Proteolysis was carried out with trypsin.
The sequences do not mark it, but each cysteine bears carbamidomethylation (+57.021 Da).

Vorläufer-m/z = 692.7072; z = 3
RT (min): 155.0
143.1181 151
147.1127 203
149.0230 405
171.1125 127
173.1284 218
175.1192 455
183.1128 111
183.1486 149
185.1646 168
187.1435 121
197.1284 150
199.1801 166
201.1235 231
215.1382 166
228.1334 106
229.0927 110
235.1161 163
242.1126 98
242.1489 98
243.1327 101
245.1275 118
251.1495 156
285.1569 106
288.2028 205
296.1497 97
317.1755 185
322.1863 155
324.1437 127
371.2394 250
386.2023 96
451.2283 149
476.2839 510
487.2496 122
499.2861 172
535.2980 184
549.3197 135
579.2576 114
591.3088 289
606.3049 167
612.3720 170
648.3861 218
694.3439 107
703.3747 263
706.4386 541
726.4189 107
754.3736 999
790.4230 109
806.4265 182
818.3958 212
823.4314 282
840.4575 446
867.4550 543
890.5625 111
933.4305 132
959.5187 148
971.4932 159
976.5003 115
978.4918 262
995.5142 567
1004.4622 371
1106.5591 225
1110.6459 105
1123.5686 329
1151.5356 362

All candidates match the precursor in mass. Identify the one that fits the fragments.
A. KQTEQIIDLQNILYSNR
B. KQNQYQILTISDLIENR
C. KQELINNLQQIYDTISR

Answer: C
The b and y ion matches total 3 for A, 2 for B and 12 for C.

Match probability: 99%
Interpreted peaks:
754.37,y6
995.51,y8
867.46,y7
476.28,y4
175.12,y1
840.46,b7
1123.57,y9
591.31,y5
823.43,b7-NH3
978.49,y8-NH3
201.12,IS internal
1106.56,y9-NH3
173.13,IS-CO internal
499.29,b4
612.37,b5
215.14,TI internal
197.13,TI-H2O internal
187.14,TI-CO internal
245.13,y2-NH3
183.11,IS-H2O internal
229.09,NN internal
726.42,b6
228.13,IN internal
243.13,EL internal
242.15,LQ internal
386.20,b3